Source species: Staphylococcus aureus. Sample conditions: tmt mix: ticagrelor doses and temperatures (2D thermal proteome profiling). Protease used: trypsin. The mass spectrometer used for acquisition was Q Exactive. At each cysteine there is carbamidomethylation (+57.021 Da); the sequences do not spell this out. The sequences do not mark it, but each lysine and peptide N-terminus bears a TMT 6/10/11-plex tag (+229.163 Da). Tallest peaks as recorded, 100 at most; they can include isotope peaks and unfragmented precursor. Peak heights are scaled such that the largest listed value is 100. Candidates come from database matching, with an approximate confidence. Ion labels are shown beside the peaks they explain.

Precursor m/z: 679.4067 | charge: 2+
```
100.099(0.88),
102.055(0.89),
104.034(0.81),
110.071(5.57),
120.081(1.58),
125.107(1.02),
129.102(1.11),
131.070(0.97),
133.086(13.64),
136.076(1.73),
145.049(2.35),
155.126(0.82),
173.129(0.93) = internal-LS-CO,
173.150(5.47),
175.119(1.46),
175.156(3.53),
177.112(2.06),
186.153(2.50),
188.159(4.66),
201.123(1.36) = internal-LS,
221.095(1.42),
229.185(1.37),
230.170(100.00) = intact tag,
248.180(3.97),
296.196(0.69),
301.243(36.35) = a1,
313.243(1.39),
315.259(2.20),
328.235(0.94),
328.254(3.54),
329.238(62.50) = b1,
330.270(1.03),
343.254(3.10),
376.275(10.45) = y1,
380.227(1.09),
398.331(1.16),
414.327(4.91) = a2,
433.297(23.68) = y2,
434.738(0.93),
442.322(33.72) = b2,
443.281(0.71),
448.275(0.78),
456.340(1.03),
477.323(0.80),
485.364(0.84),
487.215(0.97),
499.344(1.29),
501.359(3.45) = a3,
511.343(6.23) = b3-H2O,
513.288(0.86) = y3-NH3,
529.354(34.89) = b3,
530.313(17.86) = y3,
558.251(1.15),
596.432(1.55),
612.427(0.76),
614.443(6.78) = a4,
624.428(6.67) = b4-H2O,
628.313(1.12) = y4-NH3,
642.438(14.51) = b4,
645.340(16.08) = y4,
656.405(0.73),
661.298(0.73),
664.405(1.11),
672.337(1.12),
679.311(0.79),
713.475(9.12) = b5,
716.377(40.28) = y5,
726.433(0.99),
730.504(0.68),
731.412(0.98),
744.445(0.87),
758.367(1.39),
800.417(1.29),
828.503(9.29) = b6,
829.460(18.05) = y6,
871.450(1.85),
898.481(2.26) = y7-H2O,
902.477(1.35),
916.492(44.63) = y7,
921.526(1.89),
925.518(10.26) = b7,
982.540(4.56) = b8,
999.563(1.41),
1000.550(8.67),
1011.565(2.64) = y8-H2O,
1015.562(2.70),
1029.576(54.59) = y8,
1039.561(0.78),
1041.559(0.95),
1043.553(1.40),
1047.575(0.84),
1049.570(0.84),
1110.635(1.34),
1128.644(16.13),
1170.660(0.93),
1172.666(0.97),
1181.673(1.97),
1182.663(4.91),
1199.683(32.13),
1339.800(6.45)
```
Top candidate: VLSIADD[Dehydrated]GK
Conf.: fairly confident
Alternatives: none in contention
PTMs: dehydration on D7 | Precursor mass error: -2.2 ppm | Share of listed intensity explained: 76% | Bond coverage: 8 of 8 | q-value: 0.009 | Measured neutral mass: 1356.799 Da | Residues whose order the peaks leave open: none